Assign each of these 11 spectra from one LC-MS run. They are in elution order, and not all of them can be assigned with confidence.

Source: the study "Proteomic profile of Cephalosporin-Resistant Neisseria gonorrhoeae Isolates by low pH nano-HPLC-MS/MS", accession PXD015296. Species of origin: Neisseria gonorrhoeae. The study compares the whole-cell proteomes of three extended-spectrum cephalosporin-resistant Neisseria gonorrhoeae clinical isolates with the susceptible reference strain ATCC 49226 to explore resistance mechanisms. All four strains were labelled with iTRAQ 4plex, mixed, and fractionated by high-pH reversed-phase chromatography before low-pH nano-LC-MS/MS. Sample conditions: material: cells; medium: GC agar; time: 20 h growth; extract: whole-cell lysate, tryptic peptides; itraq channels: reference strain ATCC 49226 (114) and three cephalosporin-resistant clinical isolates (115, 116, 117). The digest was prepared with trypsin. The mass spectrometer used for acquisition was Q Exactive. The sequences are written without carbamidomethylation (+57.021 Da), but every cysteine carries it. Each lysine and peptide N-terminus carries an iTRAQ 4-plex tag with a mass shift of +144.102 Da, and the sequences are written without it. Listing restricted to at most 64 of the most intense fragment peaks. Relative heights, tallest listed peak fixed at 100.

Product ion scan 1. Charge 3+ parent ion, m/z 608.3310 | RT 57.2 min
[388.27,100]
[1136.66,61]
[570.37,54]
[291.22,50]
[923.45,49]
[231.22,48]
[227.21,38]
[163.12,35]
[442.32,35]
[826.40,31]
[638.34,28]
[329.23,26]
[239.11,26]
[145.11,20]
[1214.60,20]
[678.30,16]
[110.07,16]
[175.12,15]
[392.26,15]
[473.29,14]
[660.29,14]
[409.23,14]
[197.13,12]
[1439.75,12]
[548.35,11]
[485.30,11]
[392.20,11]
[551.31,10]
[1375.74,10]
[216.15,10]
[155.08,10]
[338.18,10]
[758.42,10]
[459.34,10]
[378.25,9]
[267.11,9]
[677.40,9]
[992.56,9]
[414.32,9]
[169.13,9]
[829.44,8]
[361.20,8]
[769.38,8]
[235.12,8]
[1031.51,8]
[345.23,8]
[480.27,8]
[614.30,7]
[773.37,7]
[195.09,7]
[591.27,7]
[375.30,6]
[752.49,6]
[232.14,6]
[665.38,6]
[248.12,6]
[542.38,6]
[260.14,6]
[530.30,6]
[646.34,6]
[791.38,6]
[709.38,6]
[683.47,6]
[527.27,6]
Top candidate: ALLQISEPGMSAAPHR isolated at M+1
Assignment confidence: 99%
Alternative assignments: none
Species: Neisseria gonorrhoeae
Ion assignments: 110.07 [imm(H)], 145.11 [whole tag], 175.12 [y1], 216.15 [b1], 329.23 [b2], 392.20 [y3-17], 409.23 [y3], 414.32 [a3], 442.32 [b3], 480.27 [y4], 542.38 [a4], 551.31 [y5], 570.37 [b4], 638.34 [y6], 769.38 [y7], 826.40 [y8], 923.45 [y9]

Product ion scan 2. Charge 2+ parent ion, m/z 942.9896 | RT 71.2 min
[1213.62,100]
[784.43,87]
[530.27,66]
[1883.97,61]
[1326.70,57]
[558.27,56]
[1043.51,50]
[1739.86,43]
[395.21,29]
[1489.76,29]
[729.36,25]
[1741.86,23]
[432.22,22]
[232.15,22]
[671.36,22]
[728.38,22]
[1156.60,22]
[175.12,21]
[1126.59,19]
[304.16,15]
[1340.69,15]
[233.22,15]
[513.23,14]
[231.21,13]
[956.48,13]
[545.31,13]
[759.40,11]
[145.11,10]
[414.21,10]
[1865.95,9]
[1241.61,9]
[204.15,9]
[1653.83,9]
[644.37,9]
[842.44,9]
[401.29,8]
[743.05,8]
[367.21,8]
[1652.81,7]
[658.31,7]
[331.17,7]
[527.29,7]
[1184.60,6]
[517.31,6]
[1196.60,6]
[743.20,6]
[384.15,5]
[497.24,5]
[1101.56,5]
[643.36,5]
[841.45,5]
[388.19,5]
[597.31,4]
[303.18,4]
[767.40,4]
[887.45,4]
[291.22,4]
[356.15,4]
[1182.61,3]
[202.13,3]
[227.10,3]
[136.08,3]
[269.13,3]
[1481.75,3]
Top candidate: SYYLGLSNIAQPEER isolated at M+1
Assignment confidence: 99%
Alternative assignments: none
Ion assignments: 136.08 [imm(Y)], 175.12 [y1], 204.15 [a1], 227.10 [internal PE], 232.15 [b1], 304.16 [y2], 356.15 [internal PEE], 367.21 [a2], 395.21 [b2], 497.24 [internal YYLG], 513.23 [y4-17], 530.27 [a3], 558.27 [b3], 643.36 [a4], 658.31 [y5], 671.36 [b4], 728.38 [b5], 729.36 [y6], 841.45 [b6], 842.44 [y7], 956.48 [y8], 1043.51 [y9], 1156.60 [y10], 1196.60 [y11-17], 1213.62 [y11], 1326.70 [y12], 1489.76 [y13], 1652.81 [y14], 1653.83 [y14 iso1], 1883.97 [precursor]

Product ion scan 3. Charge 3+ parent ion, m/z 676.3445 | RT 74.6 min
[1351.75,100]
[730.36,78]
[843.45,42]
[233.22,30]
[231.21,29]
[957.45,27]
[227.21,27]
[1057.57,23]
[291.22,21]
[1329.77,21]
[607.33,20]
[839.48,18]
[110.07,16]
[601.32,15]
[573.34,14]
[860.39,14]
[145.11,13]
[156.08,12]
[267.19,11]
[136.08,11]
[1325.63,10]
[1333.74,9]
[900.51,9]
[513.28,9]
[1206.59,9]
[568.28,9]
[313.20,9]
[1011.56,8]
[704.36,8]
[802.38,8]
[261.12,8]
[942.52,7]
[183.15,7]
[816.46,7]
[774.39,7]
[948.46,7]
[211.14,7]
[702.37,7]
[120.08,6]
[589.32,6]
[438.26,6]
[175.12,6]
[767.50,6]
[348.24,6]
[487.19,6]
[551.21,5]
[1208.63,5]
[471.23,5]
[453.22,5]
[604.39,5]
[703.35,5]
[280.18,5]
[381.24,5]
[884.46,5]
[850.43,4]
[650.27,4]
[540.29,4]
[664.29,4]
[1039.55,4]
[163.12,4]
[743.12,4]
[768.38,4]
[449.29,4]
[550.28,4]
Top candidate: VHGYELVQPPLMEYAH
Assignment confidence: 99%
Alternative assignments: none
Error: +0.6 ppm
Species: Neisseria gonorrhoeae
Peptide ends: one end was not made by the enzyme
Ion assignments: 110.07 [imm(H)], 136.08 [imm(Y)], 145.11 [whole tag], 156.08 [y1], 381.24 [b2], 438.26 [b3], 471.23 [internal PLME], 487.19 [internal HGYE], 568.28 [internal PPLME], 601.32 [b4], 650.27 [y5], 702.37 [a5], 730.36 [b5], 843.45 [b6], 860.39 [y7], 942.52 [b7], 957.45 [y8]

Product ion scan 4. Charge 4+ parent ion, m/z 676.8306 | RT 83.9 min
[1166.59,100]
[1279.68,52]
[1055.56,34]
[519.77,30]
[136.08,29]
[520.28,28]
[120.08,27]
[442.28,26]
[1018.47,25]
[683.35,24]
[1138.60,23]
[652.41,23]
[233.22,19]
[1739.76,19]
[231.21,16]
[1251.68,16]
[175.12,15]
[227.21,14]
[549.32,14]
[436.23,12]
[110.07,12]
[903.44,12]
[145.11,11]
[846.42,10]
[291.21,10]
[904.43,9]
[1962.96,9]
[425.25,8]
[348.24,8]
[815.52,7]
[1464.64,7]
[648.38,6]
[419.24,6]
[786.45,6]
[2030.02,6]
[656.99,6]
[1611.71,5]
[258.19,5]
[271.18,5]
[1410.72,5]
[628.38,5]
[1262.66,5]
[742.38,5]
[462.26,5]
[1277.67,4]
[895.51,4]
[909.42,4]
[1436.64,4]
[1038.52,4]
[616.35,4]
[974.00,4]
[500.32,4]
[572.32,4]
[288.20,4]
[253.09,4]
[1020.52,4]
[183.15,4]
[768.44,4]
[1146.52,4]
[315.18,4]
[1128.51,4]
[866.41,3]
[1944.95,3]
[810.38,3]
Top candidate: IIEQGTHDQLMFQN[Deamidated]GYYTMLR isolated at M+1
Assignment confidence: 90%
Alternative assignments: none
Species: Neisseria gonorrhoeae
Ion assignments: 110.07 [imm(H)], 120.08 [imm(F)], 136.08 [imm(Y)], 145.11 [whole tag], 175.12 [y1], 253.09 [internal HD], 258.19 [b1], 271.18 [y2-17], 288.20 [y2], 419.24 [y3], 462.26 [b7^2], 500.32 [b3], 519.77 [b8^2], 520.28 [y4], 628.38 [b4], 683.35 [y5], 768.44 [b6-18], 786.45 [b6], 846.42 [y6], 903.44 [y7], 1018.47 [y8], 1020.52 [b8-18], 1038.52 [b8], 1128.51 [y9-18], 1138.60 [a9], 1146.52 [y9], 1166.59 [b9], 1251.68 [a10], 1262.66 [b10-17], 1279.68 [b10], 1410.72 [b11]

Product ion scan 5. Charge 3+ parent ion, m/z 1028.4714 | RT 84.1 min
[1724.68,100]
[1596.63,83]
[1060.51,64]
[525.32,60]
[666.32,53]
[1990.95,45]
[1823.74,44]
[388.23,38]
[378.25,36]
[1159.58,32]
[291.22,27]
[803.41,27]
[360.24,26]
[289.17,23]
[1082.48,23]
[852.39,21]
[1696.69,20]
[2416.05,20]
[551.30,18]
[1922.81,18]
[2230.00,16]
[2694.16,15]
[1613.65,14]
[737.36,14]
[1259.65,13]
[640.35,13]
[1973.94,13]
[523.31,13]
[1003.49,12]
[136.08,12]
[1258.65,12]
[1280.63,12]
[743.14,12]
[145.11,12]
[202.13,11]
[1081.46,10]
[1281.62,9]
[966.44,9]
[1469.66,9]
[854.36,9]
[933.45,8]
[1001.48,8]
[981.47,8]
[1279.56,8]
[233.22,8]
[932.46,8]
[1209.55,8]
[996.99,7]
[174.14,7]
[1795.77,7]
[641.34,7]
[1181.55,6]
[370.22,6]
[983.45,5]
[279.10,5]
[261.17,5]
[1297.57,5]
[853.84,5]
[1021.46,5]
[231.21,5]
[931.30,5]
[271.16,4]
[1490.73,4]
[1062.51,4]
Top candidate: GSVYDADHDN[Deamidated]TYDQVVVGAEYDFSK
Assignment confidence: 70%
Alternative assignments: GSVYDADHDNTYDQ[Deamidated]VVVGAEYDFSK (confidence 15%); GSVYDADHDNTYDQVVVGAEYDFSK isolated at M+1 (confidence 5%)
The 1 Da shift has two readings: isotope or deamidation.
Ion assignments, taking the likeliest candidate: 136.08 [imm(Y)], 174.14 [a1], 202.13 [b1], 261.17 [a2], 271.16 [b2-18], 289.17 [b2], 291.22 [y1], 360.24 [a3], 370.22 [b3-18], 378.25 [y2], 388.23 [b3], 525.32 [y3], 551.30 [b4], 640.35 [y4], 666.32 [b5], 737.36 [b6], 803.41 [y5], 852.39 [b7], 932.46 [y6], 981.47 [y16-18^2], 1003.49 [y7], 1060.51 [y8], 1159.58 [y9], 1209.55 [y20^2], 1258.65 [y10], 1259.65 [y10 iso1]

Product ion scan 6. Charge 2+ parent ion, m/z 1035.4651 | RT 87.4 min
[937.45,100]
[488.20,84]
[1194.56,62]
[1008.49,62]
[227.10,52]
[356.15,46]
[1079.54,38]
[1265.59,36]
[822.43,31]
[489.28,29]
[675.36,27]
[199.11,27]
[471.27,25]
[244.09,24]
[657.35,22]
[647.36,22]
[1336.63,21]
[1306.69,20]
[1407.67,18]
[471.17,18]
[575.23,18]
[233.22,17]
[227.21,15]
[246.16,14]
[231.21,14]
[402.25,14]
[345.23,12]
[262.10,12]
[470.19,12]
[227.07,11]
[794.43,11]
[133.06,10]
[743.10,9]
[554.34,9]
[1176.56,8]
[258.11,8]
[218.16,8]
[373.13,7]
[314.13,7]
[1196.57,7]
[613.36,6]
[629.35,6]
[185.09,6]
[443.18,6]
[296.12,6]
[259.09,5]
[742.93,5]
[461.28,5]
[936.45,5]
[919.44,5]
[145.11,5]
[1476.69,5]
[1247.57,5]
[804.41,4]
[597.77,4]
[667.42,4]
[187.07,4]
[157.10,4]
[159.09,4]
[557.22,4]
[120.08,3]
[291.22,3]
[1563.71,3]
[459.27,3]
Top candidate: TVGSWFDAADAAASSPEEN isolated at M+1
Assignment confidence: 99%
Alternative assignments: none
Species: Neisseria gonorrhoeae
Ion assignments: 120.08 [imm(F)], 133.06 [y1], 145.11 [whole tag], 157.10 [internal VG], 159.09 [imm(W)], 185.09 [internal SP], 187.07 [internal DA], 199.11 [internal PE-28], 218.16 [a1], 227.10 [internal PE], 244.09 [y2-18], 246.16 [b1], 258.11 [internal DAA], 259.09 [internal EE], 262.10 [y2], 296.12 [internal SPE-18], 314.13 [internal SPE], 345.23 [b2], 356.15 [internal PEE], 373.13 [y3-18], 402.25 [b3], 443.18 [internal SPEE], 461.28 [a4], 470.19 [y4-18], 471.17 [y4-17], 471.27 [b4-18], 488.20 [y4], 489.28 [b4], 557.22 [y5-18], 575.23 [y5], 647.36 [a5], 657.35 [b5-18], 675.36 [b5], 794.43 [a6], 804.41 [b6-18], 822.43 [b6], 919.44 [b7-18], 937.45 [b7], 1008.49 [b8], 1079.54 [b9], 1194.56 [b10], 1265.59 [b11], 1336.63 [b12], 1407.67 [b13], 1476.69 [b14-18], 1563.71 [b15-18]

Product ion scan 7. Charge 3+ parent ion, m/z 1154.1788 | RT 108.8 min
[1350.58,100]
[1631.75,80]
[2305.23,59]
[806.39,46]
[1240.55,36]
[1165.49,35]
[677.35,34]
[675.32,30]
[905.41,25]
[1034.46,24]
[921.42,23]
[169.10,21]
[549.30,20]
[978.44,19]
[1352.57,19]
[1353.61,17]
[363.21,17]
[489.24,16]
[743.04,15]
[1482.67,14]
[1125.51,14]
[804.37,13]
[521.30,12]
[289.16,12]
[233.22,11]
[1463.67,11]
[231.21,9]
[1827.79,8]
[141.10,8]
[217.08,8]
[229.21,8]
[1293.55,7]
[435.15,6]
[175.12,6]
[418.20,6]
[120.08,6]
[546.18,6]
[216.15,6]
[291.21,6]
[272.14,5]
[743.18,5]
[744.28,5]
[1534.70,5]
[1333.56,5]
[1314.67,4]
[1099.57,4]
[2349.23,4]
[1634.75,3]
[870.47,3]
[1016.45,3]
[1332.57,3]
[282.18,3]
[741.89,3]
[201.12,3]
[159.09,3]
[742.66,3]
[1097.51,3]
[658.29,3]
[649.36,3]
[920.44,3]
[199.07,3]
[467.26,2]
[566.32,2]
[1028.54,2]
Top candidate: AFWQEN[Deamidated]GFDIESEEPAIGQMETEWAENR isolated at M+2
Assignment confidence: 90%
Alternative assignments: none
Ion assignments: 120.08 [imm(F)], 141.10 [internal PA-28], 159.09 [imm(W)], 169.10 [internal PA], 175.12 [y1], 199.07 [internal ES-18], 216.15 [b1], 217.08 [internal ES], 272.14 [y2-17], 282.18 [internal PAI], 289.16 [y2], 363.21 [b2], 418.20 [y3], 435.15 [internal N[Deamidated]GFD], 467.26 [internal PAIGQ], 489.24 [y4], 521.30 [a3], 549.30 [b3], 649.36 [a4], 658.29 [y5-17], 675.32 [y5], 677.35 [b4], 804.37 [y6], 806.39 [b5], 905.41 [y7], 921.42 [b6], 978.44 [b7], 1016.45 [y8-18], 1034.46 [y8], 1097.51 [a8], 1125.51 [b8], 1165.49 [y9], 1240.55 [b9], 1293.55 [y10], 1332.57 [y11-18], 1333.56 [y11-17], 1350.58 [y11], 1353.61 [b10], 1463.67 [y12], 1482.67 [b11], 1534.70 [y13], 1631.75 [y14], 1827.79 [b14]

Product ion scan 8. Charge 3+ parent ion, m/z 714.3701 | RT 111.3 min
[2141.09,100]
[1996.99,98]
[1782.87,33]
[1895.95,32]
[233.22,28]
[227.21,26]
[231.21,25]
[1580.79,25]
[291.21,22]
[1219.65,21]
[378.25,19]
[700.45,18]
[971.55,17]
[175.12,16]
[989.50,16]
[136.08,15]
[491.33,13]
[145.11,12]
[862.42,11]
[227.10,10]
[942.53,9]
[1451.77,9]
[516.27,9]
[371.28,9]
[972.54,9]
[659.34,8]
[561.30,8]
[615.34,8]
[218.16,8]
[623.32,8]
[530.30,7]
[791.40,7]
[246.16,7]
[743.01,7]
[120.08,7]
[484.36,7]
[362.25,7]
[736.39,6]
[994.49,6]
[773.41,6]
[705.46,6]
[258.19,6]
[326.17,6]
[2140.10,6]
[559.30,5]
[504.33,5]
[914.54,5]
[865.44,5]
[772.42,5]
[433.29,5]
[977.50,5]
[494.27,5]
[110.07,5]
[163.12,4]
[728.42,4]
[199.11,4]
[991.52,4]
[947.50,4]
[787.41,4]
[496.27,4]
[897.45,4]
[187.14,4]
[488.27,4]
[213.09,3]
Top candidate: no peptide assigned

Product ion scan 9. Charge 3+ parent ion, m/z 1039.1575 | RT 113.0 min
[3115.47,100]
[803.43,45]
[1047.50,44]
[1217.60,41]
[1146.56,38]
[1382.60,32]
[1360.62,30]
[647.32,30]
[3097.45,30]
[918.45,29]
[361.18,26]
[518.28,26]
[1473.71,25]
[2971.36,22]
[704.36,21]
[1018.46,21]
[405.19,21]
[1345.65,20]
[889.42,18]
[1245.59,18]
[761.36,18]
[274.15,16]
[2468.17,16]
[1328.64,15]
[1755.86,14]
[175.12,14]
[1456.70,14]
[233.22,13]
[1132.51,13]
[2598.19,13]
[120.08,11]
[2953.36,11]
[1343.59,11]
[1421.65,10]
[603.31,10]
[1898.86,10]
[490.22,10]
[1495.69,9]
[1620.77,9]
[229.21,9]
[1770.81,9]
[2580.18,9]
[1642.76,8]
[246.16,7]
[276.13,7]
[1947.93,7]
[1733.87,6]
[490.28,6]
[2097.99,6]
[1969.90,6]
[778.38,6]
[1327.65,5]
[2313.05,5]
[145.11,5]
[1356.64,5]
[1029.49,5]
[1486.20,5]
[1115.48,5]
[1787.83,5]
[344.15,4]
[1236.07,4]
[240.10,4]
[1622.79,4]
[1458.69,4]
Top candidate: EMLENQENLDLFQQAVEDVTLEGER + a sodium ion in place of a proton (+21.982 Da) (site open)
Assignment confidence: 90%
Alternative assignments: none
Species: Neisseria gonorrhoeae
Ion assignments: 120.08 [imm(F)], 145.11 [whole tag], 175.12 [y1], 246.16 [a1], 274.15 [b1], 276.13 [internal FQ], 361.18 [y3], 405.19 [b2], 490.22 [y4], 490.28 [a3], 518.28 [b3], 603.31 [y5], 647.32 [b4], 704.36 [y6], 761.36 [b5], 803.43 [y7], 889.42 [b6], 918.45 [y8], 1018.46 [b7], 1029.49 [y9-18], 1047.50 [y9], 1115.48 [b8-17], 1132.51 [b8], 1146.56 [y10], 1217.60 [y11], 1245.59 [b9], 1327.65 [y12-18], 1328.64 [y12-17], 1345.65 [y12], 1382.60 [b10], 1421.65 [y24^2], 1456.70 [y13-17], 1473.71 [y13], 1495.69 [b11], 1620.77 [y14], 1642.76 [b12], 1733.87 [y15], 1770.81 [b13], 1898.86 [b14], 1969.90 [b15], 2097.99 [y18], 2313.05 [b18], 2580.18 [y22-18], 2598.19 [y22], 3115.47 [precursor]

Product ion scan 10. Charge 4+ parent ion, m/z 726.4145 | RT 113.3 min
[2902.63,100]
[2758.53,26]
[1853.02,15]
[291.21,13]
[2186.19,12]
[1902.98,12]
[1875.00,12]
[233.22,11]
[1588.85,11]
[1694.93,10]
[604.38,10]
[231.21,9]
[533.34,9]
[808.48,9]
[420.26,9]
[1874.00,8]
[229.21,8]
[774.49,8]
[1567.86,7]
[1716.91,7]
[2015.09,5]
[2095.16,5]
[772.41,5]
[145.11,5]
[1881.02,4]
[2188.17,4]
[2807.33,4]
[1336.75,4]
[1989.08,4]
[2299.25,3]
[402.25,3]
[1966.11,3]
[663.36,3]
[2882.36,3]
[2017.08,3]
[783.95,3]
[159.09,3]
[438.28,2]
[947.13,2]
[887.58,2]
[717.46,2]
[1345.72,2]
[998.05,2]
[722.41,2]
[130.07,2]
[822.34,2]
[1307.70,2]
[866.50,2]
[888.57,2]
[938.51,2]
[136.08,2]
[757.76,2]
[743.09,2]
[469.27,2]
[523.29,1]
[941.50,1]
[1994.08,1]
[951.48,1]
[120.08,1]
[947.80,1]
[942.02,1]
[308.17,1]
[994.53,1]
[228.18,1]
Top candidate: unknown

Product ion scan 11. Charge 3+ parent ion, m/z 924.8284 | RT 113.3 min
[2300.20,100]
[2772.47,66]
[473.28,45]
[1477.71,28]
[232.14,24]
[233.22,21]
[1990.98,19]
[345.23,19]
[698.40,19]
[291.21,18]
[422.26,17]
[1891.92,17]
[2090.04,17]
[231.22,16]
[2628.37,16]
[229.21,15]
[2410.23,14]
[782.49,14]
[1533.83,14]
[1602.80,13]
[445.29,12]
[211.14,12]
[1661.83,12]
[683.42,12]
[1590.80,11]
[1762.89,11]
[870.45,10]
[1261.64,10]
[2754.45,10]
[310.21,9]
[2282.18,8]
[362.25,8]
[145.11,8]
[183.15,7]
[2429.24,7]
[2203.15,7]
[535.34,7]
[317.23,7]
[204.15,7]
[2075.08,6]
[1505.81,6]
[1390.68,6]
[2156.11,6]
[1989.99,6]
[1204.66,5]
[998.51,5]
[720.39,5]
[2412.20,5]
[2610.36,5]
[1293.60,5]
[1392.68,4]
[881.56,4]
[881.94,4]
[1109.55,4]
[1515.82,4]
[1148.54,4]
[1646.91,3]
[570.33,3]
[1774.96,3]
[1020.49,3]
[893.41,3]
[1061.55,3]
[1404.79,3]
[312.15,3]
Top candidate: SIQPLVVETAISEIQQGDYLMK plus a sodium ion in place of a proton (+21.982 Da), site not determined
Assignment confidence: 90%
Alternative assignments: none
Ion assignments: 145.11 [whole tag], 183.15 [internal PL-28], 204.15 [a1], 211.14 [internal PL], 232.14 [b1], 291.21 [y1], 310.21 [internal PLV], 317.23 [a2], 345.23 [b2], 422.26 [y2], 445.29 [a3], 473.28 [b3], 535.34 [y3], 570.33 [b4], 683.42 [b5], 698.40 [y4], 782.49 [b6], 870.45 [y6], 881.56 [b7], 881.94 [y14^2], 998.51 [y7], 1109.55 [y8-17], 1390.68 [y10], 1477.71 [y11], 1515.82 [b13-18], 1533.83 [b13], 1590.80 [y12], 1646.91 [b14], 1661.83 [y13], 1762.89 [y14], 1774.96 [b15], 1891.92 [y15], 1990.98 [y16], 2075.08 [b18], 2090.04 [y17], 2203.15 [y18], 2282.18 [y19-18], 2300.20 [y19], 2410.23 [y20-18], 2772.47 [precursor]